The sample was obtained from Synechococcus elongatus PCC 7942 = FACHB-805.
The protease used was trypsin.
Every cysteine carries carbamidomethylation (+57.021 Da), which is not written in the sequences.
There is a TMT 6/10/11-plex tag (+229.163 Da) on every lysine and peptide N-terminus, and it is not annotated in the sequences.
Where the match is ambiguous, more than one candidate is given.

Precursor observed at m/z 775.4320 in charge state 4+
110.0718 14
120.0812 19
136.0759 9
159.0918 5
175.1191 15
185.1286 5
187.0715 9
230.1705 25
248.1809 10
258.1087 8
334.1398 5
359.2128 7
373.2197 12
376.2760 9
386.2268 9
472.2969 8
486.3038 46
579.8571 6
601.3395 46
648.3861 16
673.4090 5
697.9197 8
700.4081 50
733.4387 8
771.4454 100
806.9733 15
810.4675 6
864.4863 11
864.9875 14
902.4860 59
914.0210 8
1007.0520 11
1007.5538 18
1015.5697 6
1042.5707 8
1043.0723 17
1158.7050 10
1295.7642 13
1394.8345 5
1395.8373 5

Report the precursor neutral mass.
3097.699 Da, the result of (m/z minus 1.00728) times 4.

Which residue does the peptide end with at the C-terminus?
Arginine, i.e. R.

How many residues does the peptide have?
Its length is 24 residues.

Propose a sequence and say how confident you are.
- ELEVAMLAGEVDFAVHSLKDLPTR (99%)

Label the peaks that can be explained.
110.07,immonium H
120.08,immonium F
175.12,y1
185.13,LA internal
187.07,GE internal
230.17,cleaved tag
258.11,AGE internal
334.14,DFA internal
359.21,b1
373.22,y3
472.30,b2
486.30,y4
579.86,y8(2+)
601.34,b3
648.39,y9(2+)
673.41,SLKD internal
697.92,y10(2+)
700.41,b4
733.44,y11(2+)
771.45,b5
806.97,y12(2+)
864.49,y13(2+)
864.99,y13(2+) 13C
902.49,b6
914.02,y14(2+)
1007.05,y16(2+)
1007.55,y16(2+) 13C
1015.57,b7
1042.57,y17(2+)
1043.07,y17(2+) 13C
1158.71,y8
1295.76,y9
1394.83,y10
1395.84,y10 13C